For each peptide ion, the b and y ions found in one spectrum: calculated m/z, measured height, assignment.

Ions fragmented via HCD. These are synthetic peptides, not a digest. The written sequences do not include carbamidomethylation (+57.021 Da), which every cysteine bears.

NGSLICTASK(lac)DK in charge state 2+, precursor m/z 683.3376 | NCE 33
147.113(38.5) y1
172.072(64.5) b2
259.104(84.1) b3
262.140(21.1) y2
372.188(35.2) b4
462.256(40.3) y3
485.272(9.5) b5
549.288(75.2) y4
620.325(63.1) y5
721.373(100.0) y6
1251.625(28.7) y11

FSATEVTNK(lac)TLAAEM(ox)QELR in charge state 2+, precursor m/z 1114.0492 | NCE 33
175.119(48.8) y1
235.108(25.4) b2
288.203(46.9) y2
306.145(15.7) b3
407.193(18.8) b4
417.246(12.3) y3
536.235(25.1) b5
545.304(22.2) y4
589.298(9.4) y10++
635.304(15.5) b6
668.343(3.5) b12++
692.340(40.1) y5
736.351(6.7) b7
768.383(3.0) b14++
821.382(40.2) y6
850.394(6.1) b8
892.419(80.0) y7
963.456(95.2) y8
1050.510(15.2) b9
1076.541(62.8) y9
1177.588(100.0) y10
1377.704(30.6) y11
1491.747(36.3) y12
1592.795(59.1) y13
1691.863(15.3) y14
1820.906(6.6) y15

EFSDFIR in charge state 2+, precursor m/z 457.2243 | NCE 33
175.119(45.2) y1
275.653(0.6) y4++
277.118(2.5) b2
288.203(25.5) y2
319.169(0.5) y5++
435.271(80.6) y3
550.298(41.4) y4
637.330(100.0) y5
784.399(6.6) y6

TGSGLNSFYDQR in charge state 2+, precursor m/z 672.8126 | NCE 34
159.076(24.6) b2
175.119(41.1) y1
246.108(8.2) b3
303.130(11.9) b4
303.178(100.0) y2
416.214(7.8) b5
418.204(13.9) y3
581.268(37.4) y4
728.336(32.6) y5
815.368(62.8) y6
929.411(86.6) y7
1042.495(11.0) y8
1099.517(17.6) y9
1186.549(13.5) y10

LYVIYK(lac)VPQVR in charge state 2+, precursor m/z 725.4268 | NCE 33
175.119(15.4) y1
274.187(1.4) y2
277.155(87.8) b2
376.223(37.3) b3
402.246(2.4) y3
481.277(4.7) y7++
489.307(4.3) b4
499.299(62.8) y4
598.367(35.7) y5
798.483(42.4) y6
852.487(1.8) b6
961.547(100.0) y7
1074.631(59.8) y8
1173.699(30.4) y9

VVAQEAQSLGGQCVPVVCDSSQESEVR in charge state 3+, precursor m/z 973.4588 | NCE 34
175.119(26.1) y1
199.144(16.9) b2
274.187(6.6) y2
490.262(7.0) y4
619.305(15.8) y5
746.341(12.4) y13++
813.410(9.7) b8
921.427(24.3) y8
1036.454(15.1) y9
1196.485(41.8) y10
1295.553(42.5) y11
1491.674(100.0) y13

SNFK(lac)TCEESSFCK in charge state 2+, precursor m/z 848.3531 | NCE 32
147.113(14.7) y1
202.082(100.0) b2
349.151(34.1) b3
405.676(0.6) b6++
534.719(1.7) b8++
549.267(9.2) b4
574.223(0.1) y9++
628.276(0.2) y5
650.314(4.5) b5
804.837(3.7) y12++
1147.439(0.8) y9
1155.462(0.6) b9
1608.667(8.7) y12

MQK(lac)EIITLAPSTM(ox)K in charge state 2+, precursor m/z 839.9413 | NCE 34
147.113(20.3) y1
260.106(15.2) b2
294.148(15.9) y2
395.196(9.4) y3
460.222(21.4) b3
515.286(56.3) b8++
579.281(100.0) y5
589.265(14.0) b4
650.318(37.7) y6
763.402(13.1) y7

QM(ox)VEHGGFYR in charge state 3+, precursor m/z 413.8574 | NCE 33
175.119(53.9) y1
243.129(2.1) y3++
338.182(18.1) y2
368.680(49.9) y6++
378.161(1.2) b7++
433.201(5.8) y7++
482.735(10.2) y8++
485.251(9.7) y3
542.272(20.9) y4
599.294(100.0) y5
736.353(19.9) y6
865.395(6.1) y7

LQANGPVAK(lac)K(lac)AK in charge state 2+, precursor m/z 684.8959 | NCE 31
147.113(23.9) y1
218.150(15.3) y2
242.150(100.0) b2
313.187(16.9) b3
394.747(3.0) y6++
418.266(28.0) y3
427.230(8.1) b4
443.274(2.1) y7++
471.785(1.6) y8++
611.843(8.0) b11++
618.382(13.2) y4
689.419(20.6) y5
751.410(10.3) b8
885.540(5.8) y7
942.562(6.7) y8
1056.605(3.5) y9
1127.642(7.9) y10

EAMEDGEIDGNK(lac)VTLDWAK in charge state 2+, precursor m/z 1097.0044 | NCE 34
147.113(34.0) y1
201.087(56.6) b2
218.150(42.2) y2
332.127(30.7) b3
404.229(63.6) y3
461.170(14.6) b4
519.256(84.7) y4
632.340(36.2) y5
733.388(100.0) y6
832.456(29.5) y7
1032.572(19.0) y8
1203.637(63.0) y10
1318.664(62.4) y11
1431.748(33.2) y12
1617.812(23.2) y14

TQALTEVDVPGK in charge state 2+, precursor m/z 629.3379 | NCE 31
147.113(18.7) y1
204.134(1.4) y2
230.114(5.7) b2
301.151(0.6) b3
301.187(2.6) y3
400.255(100.0) y4
422.724(2.2) y8++
479.266(1.2) y9++
515.282(9.5) y5
644.325(23.1) b6
844.441(20.2) y8
858.420(1.1) b8
957.525(10.5) y9

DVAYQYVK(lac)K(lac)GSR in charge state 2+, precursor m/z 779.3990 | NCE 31
175.119(16.1) y1
215.103(86.0) b2
262.151(8.7) y2
286.140(82.1) b3
319.172(44.9) y3
409.740(0.9) y6++
449.203(10.2) b4
491.272(2.2) y7++
519.289(37.5) y4
555.301(1.4) y8++
577.262(4.1) b5
636.833(1.5) y9++
719.405(58.5) y5
721.886(1.6) y11++
740.325(3.4) b6
818.473(53.8) y6
839.393(1.1) b7
981.536(100.0) y7
1039.510(1.9) b8
1109.595(67.1) y8
1272.658(22.4) y9
1343.695(18.5) y10